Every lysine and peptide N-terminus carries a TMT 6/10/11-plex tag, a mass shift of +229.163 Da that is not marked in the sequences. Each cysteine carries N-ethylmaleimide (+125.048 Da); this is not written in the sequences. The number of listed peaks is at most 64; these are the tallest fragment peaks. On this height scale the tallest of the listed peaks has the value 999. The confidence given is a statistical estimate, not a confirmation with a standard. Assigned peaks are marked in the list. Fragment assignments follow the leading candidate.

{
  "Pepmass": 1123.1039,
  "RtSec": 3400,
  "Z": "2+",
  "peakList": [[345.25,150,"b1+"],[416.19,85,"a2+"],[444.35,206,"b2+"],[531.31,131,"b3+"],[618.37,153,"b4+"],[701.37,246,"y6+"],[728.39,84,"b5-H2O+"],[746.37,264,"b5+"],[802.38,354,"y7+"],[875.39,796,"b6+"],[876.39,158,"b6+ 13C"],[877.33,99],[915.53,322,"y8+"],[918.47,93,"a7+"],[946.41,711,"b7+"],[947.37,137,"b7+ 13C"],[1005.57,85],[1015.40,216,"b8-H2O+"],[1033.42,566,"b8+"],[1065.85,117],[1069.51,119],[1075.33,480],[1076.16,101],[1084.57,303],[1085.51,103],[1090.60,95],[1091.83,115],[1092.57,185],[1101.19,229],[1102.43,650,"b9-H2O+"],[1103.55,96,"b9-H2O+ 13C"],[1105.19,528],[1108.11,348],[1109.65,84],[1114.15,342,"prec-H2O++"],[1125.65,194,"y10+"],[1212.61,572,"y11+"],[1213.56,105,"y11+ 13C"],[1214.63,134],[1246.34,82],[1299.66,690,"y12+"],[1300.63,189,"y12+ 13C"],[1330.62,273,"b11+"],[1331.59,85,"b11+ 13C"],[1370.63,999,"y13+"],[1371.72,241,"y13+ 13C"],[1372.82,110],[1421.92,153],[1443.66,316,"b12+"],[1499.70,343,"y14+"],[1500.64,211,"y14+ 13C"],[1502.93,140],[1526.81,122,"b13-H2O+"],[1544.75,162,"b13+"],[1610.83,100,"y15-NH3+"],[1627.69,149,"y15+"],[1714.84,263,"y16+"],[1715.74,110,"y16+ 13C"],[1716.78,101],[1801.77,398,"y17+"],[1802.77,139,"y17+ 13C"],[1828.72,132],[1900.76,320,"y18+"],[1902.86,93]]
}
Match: DVSSQEASSPLLTGQVLER, probability 99%
PTMs: only the fixed ones; Calculated monoisotopic mass: 2244.1800 Da; Bond coverage: 12 of 18; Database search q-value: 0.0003; Protein: Conserved oligomeric Golgi complex subunit 2 (Cog2, Q921L5); Species: Mus musculus; Order not shown by the fragments: P10-L11, G14-R19

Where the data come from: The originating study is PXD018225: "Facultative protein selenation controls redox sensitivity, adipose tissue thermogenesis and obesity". Taxon: Mus musculus. The enzyme used for digestion was trypsin. Peptides were fragmented with CID and the spectra were recorded on LTQ Orbitrap Velos. MS2 resolution: low (0.5 m/z tolerance).